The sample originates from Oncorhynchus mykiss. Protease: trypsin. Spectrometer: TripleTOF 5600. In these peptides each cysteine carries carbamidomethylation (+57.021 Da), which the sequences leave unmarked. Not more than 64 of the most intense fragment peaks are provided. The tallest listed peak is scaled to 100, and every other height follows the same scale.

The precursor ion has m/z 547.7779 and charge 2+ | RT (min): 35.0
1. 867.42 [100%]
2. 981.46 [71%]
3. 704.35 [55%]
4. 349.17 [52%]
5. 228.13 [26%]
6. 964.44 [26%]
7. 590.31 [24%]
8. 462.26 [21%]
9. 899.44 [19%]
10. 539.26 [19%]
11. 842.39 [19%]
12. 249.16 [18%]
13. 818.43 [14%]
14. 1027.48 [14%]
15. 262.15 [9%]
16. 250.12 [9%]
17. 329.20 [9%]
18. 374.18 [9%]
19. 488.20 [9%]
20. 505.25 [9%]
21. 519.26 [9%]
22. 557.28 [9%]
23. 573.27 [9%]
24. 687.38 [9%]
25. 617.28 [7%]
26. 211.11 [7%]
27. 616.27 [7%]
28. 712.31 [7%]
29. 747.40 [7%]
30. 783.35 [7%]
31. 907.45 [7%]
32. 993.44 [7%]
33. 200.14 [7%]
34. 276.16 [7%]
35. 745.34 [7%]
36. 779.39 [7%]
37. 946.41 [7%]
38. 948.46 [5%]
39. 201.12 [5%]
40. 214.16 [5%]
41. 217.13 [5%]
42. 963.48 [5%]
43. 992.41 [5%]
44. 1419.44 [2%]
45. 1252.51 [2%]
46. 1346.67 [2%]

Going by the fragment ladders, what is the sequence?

Precursor at m/z 547.7779 and 2+, hence neutral mass 1093.541 Da.

y series read C-terminus first; origin at water plus a proton (19.018):
y? 349.17: +330.15 = residues left unassigned
y? 462.26: +113.09 = L/I
y? 590.31: +128.05 = Q
y? 704.35: +114.04 = N
y? 867.42: +163.07 = Y
y? 981.46: +114.04 = N
Between the last y ion and the whole peptide (MH+): 113.09 = L/I

b series (read from the N-terminus; start 1.007, a proton):
b2 228.13: +227.12 = perhaps A + R, or L/I + N, or Q + V (order unknown)
b4 505.25: +277.12 = perhaps N + Y (order unknown)

That gives LNYNQL[gap 330.15]; these steps do not settle the rest. Any L could be I.

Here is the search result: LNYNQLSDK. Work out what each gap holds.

330.15: SDK, 330.154 by calculation
Calculated mass 1093.540 Da; observed 1093.541 Da.

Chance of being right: 0.99
Interpreted peaks:
349.17,y3+
462.26,y4+
590.31,y5+
704.35,y6+
867.42,y7+
981.46,y8+
228.13,b2+
505.25,b4+
964.44,y8-NH3+
616.27,b5-NH3+
200.14,a2+
539.26,p-NH3++